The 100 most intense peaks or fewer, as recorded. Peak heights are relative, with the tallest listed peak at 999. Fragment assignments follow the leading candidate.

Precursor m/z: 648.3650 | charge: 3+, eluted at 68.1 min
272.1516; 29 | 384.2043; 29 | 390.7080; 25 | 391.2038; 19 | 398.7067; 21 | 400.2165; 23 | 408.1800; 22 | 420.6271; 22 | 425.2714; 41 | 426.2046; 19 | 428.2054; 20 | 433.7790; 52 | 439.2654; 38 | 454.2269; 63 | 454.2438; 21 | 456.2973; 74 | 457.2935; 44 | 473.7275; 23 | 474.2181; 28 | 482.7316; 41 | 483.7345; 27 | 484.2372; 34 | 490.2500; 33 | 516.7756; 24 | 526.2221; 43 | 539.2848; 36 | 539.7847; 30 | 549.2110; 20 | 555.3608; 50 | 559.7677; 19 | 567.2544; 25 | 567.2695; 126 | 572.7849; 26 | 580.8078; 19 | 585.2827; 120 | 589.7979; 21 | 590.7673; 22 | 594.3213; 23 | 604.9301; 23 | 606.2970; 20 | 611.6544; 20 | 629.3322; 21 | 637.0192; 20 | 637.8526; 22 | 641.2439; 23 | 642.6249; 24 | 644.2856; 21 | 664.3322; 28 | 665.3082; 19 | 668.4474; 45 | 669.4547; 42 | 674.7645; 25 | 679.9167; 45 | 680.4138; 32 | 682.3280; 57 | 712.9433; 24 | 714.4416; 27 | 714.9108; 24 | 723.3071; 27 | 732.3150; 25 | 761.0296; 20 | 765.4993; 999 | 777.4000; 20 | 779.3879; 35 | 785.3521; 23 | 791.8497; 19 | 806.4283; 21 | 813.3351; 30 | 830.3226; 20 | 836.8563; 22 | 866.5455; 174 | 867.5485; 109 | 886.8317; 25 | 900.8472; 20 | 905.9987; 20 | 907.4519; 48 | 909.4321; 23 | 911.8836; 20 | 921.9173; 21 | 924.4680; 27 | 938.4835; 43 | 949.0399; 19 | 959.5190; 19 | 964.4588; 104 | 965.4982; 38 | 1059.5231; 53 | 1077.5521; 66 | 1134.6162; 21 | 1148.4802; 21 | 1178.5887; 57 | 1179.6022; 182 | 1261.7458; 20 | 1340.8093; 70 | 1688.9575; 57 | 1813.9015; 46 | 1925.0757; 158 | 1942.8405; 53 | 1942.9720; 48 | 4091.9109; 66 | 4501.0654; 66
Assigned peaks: 456.2973 -> y4, 555.3608 -> y5 +V, 668.4474 -> y6 +L, 765.4993 -> y7 +P, 866.5455 -> y8 +T, 433.7790 -> y8^2, 1261.7458 -> y12, 679.9167 -> y13^2 +P, 384.2043 -> b3 +HVF, 585.2827 -> b5 +NS, 682.3280 -> b6 +P, 779.3879 -> b7 +P, 907.4519 -> b8 +Q, 454.2269 -> b8^2, 964.4588 -> b9 +G, 482.7316 -> b9^2, 1077.5521 -> b10 +L, 539.2848 -> b10^2, 1178.5887 -> b11 +T, 589.7979 -> b11^2, 439.2654 -> y4-17, 425.2714 -> y8-17^2, 1340.8093 -> y13-18, 714.9108 -> y14-17^2, 1688.9575 -> y16-18, 567.2695 -> b5-18, 664.3322 -> b6-18, 665.3082 -> b6-17, 473.7275 -> b9-18^2, 474.2181 -> b9-17^2, 1059.5231 -> b10-18, 580.8078 -> b11-18^2, 629.3322 -> b12-18^2, 539.7847 -> b10^2 M+1, 680.4138 -> y13^2 M+1, 867.5485 -> y8 M+1
Proposed sequence: HVFNSPPQGLTPLVPALR
Assignment confidence: 0.99
Modifications: none
Chemical formula: C90H143N25O23
Monoisotopic mass: 1942.0789 Da
Mass error: -2.9 ppm
Intensity explained: 59%
Cleavages seen: 11 of 17
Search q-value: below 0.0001
Measured neutral mass: 1942.073 Da
Residues the ladder does not order: H1-F3, N4-S5, P15-R18

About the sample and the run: Sample source (organism): Adineta vaga. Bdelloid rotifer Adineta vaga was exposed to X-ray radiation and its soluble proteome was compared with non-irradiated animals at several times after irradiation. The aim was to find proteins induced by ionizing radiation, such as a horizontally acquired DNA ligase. Recorded for this sample: material: whole animal soluble protein extract. Peptides were produced with trypsin as the protease. Data were collected on timsTOF Pro.